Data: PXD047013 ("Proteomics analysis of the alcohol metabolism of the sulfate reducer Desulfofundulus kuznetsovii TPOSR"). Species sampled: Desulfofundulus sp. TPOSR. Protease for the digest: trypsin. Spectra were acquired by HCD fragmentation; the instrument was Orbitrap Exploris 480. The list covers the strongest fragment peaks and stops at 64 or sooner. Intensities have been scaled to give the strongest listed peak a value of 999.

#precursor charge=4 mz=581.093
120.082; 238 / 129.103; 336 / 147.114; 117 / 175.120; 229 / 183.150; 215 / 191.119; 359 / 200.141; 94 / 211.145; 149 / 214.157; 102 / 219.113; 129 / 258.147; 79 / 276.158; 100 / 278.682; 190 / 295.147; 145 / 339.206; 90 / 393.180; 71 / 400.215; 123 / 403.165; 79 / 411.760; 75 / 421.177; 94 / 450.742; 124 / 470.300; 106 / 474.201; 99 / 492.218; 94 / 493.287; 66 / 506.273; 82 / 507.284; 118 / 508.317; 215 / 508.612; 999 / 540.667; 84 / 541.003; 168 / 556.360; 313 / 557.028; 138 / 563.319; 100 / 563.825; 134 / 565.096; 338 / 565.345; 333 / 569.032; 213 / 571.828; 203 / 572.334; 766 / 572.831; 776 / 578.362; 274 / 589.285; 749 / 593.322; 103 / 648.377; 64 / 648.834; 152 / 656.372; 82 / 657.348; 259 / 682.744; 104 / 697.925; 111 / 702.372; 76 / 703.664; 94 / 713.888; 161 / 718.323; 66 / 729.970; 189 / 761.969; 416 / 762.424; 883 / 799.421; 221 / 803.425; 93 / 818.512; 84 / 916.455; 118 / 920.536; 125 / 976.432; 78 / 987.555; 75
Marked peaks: y1 (147.114), y2 (276.158), y5 (589.285), y5^2 (295.147), y6 (702.372), y7 (799.421), y7^2 (400.215), b12^2 (697.925), b13^2 (761.969), b13^3 (508.317), b14^3 (540.667), b15^3 (578.362), b18^3 (682.744), y1-18 (129.103), y2-18 (258.147), parent-64^4 (565.096), parent-64^4 iso1 (565.345)
Best candidate: M(ox)KIRPLGERVVVKPLPSEEK (prob. 90%)
Monoisotopic mass: 2320.3301 Da
Bonds covered: 6 of 19
Protein: Co-chaperonin GroES (groES, A0A1M6E6F8)
Residues: 1-20
Neutral mass: 2320.343 Da